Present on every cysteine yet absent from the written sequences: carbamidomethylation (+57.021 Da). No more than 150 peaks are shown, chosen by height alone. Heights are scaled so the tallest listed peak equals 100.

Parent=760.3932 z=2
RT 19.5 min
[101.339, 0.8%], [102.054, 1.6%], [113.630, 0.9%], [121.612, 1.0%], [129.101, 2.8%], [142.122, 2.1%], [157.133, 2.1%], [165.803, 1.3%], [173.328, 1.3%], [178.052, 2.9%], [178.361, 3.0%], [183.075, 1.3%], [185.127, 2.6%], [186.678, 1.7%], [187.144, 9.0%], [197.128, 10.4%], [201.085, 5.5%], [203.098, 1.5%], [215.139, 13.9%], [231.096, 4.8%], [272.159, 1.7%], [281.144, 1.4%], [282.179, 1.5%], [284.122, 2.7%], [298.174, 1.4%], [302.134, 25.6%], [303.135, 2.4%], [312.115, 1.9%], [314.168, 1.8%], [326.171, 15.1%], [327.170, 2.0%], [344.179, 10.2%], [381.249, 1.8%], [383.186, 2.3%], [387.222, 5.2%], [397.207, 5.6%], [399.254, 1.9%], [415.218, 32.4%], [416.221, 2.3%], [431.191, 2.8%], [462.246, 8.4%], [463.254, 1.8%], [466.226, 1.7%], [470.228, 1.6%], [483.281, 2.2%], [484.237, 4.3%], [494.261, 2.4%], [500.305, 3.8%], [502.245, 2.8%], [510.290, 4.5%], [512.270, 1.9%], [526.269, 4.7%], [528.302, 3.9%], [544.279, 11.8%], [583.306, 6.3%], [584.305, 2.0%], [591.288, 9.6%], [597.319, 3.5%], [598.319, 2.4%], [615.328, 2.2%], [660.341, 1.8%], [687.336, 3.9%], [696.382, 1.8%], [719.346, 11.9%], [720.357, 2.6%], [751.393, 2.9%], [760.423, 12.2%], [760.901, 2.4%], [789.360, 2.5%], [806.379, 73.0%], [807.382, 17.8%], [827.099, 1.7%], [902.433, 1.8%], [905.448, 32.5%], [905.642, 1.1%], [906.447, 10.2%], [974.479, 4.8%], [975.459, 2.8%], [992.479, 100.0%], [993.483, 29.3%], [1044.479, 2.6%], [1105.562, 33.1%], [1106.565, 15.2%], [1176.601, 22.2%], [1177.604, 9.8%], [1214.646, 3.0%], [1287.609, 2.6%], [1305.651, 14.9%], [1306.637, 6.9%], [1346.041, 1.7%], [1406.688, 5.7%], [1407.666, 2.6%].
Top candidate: ITEALSVSQERVGM
Confidence: high, 99%
Close rivals: none
Modified residues: none; Explained intensity: 84%; Cleavages seen: 11 of 13; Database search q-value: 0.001; Protein: Histone H1t (H1-6, P22492); Protein positions: 48-61; Order taken from the database: V12-M14
Peak identities:
mz,ion
462.246,y4
591.288,y5
719.346,y6
806.379,y7
905.448,y8
992.479,y9
1105.562,y10
1176.601,y11
1305.651,y12
1406.688,y13
215.139,b2
344.179,b3
415.218,b4
528.302,b5
615.328,b6
1214.646,b11
789.360,y7-NH3
974.479,y9-H2O
975.459,y9-NH3
544.279,y10-H2O 2+
197.128,b2-H2O
326.171,b3-H2O
397.207,b4-H2O
510.290,b5-H2O
597.319,b6-H2O
696.382,b7-H2O
187.144,a2
387.222,a4
500.305,a5
751.393,p-H2O 2+
157.133,int. AL-CO
183.075,int. EA-H2O
185.127,int. AL
201.085,int. EA
231.096,int. TE
272.159,int. ALS
284.122,int. TEA-H2O
302.134,int. TEA
314.168,int. EAL
102.054,immonium E
303.135,int. TEA isotope
416.221,b4 isotope
598.319,b6-H2O isotope
807.382,y7 isotope
906.447,y8 isotope
993.483,y9 isotope
1106.565,y10 isotope
1177.604,y11 isotope

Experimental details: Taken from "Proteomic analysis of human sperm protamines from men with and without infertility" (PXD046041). The sample originates from Homo sapiens. Sample details: material: sperm; extract: acid-extracted protamines, gel bands of protamine 1 and 2. Digestion enzyme: chymotrypsin. These spectra were measured on Orbitrap Fusion Lumos.